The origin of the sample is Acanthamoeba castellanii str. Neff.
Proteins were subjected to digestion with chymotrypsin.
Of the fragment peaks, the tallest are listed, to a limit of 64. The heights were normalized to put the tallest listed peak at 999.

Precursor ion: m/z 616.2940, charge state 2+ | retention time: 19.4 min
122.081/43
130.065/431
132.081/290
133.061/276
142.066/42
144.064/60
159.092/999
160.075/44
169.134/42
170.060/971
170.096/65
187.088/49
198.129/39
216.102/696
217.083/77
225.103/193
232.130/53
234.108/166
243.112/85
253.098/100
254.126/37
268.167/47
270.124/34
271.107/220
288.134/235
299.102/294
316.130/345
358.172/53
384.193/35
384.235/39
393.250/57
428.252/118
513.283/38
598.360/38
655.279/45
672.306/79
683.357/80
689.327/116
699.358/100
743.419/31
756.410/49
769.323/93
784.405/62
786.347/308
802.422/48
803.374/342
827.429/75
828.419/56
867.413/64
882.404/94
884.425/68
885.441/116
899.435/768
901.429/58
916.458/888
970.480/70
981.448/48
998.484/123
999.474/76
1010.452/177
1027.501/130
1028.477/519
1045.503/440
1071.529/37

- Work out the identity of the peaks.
  y1 at 133.061, imm(W) at 159.092, y2-H2O at 216.102, y2-NH3 at 217.083, y2 at 234.108, a2 at 288.134, b2 at 316.130, LNR internal at 384.235, y6-NH3 at 672.306, y6 at 689.327, b5 at 699.358, y7-NH3 at 786.347, y7 at 803.374, b7-NH3 at 867.413, y8-NH3 at 899.435, y8 at 916.458, a8 at 970.480, b8-NH3 at 981.448, b8 at 998.484, y9-H2O at 1027.501, y9-NH3 at 1028.477, y9 at 1045.503

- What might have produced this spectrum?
  WELNRQGNTN
Estimated confidence: very high
Close rivals: none close

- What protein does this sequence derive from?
  Carbohydrate binding domain cbm49 protein (ACA1_245650, L8GK98), residues 378 to 387 (other genes whose proteins hold it: 1).

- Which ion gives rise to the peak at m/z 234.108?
  m/z: 234.108 | Ion: y2 | Description: the last 2 residues (TN), charge 1+